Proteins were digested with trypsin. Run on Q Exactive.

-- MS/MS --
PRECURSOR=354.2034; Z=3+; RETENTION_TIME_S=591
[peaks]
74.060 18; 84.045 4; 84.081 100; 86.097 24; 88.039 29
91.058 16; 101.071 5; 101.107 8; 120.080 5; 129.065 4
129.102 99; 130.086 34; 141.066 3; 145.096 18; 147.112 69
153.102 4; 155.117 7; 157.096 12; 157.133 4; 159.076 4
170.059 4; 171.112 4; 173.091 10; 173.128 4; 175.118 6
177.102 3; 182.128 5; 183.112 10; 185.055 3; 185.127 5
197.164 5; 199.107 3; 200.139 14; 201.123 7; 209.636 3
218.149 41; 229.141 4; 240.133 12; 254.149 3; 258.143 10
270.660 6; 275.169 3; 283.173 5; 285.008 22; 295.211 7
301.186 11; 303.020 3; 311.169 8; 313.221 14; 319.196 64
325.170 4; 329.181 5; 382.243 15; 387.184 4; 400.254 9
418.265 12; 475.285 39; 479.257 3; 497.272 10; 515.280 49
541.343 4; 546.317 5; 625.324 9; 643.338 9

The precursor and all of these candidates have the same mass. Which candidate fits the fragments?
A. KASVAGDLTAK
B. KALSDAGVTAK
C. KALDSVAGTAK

Option: B; peptide: KALSDAGVTAK.

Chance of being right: 99%
Fragment ions: 74.060 (y1(2+)); 84.081 (K-17 immonium); 86.097 (L/I immonium); 88.039 (D immonium); 101.071 (AG-28 internal); 101.107 (a1); 129.065 (AG internal); 129.102 (y1-18); 130.086 (y1-17); 145.096 (TA-28 internal); 147.112 (y1); 157.096 (GV internal); 157.133 (AL-28 internal); 173.091 (TA internal); 182.128 (b2-18); 183.112 (b2-17); 185.127 (AL internal); 200.139 (b2); 201.123 (y2-17); 209.636 (y4(2+)); 218.149 (y2); 229.141 (y5-18(2+)); 258.143 (b5(2+)); 295.211 (b3-18); 301.186 (y3-18); 313.221 (b3); 319.196 (y3); 329.181 (AGVT internal); 382.243 (b4-18); 387.184 (ALSD internal); 400.254 (b4); 418.265 (y4); 475.285 (y5); 497.272 (b5-18); 515.280 (b5); 546.317 (y6); 625.324 (b7-18); 643.338 (b7)